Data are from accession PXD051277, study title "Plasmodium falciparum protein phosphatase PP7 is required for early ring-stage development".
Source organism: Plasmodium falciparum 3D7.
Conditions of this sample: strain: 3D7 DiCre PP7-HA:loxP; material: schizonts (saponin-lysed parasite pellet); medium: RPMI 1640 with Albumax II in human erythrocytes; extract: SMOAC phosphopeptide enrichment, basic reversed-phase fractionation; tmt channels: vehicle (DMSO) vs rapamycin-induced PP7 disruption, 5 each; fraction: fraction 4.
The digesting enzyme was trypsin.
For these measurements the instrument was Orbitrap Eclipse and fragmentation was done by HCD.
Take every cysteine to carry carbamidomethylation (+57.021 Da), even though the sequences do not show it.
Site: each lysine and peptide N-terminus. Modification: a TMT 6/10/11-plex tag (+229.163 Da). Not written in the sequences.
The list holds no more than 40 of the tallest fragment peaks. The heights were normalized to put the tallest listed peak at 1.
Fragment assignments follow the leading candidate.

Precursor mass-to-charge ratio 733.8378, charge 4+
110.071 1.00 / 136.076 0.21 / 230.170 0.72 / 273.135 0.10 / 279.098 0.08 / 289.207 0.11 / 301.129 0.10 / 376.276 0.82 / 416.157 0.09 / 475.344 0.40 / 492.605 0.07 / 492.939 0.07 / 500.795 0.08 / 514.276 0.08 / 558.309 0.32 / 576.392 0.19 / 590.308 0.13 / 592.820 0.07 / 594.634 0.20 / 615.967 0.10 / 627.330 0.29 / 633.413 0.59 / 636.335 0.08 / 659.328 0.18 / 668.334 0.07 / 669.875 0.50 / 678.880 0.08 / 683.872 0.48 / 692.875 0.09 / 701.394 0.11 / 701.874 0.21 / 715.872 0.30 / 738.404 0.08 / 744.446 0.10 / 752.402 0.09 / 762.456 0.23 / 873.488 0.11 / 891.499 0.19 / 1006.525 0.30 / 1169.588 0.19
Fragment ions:
- y1 +K, 376.276
- y2 +V, 475.344
- y3 +T, 576.392
- y4 +G, 633.413
- y5 +E, 762.456
- y6 +E, 891.499
- y7 +D, 1006.525
- y8 +Y, 1169.588
- b6++, 590.308
- y5-H2O, 744.446
- y6-H2O, 873.488
- a1, 289.207
- int HY-CO, 273.135
- int YD, 279.098
- int HY, 301.129
- int HYD, 416.157
- Imm-H, 110.071
- Imm-Y, 136.076
- cleaved tag, 230.170
ID: SM[Oxidation]NEKDS[Phospho]S[Phospho]IHYDEEGTVK
Confidence: 0.60
Other possibilities: SM[Oxidation]NEKDSS[Phospho]IHY[Phospho]DEEGTVK, probability 0.10; SM[Oxidation]NEKDS[Phospho]SIHY[Phospho]DEEGTVK, probability 0.10; S[Phospho]M[Oxidation]NEKDS[Phospho]SIHYDEEGTVK, probability 0.10
From protein: Uncharacterized protein (PF3D7_1237900, Q8I544)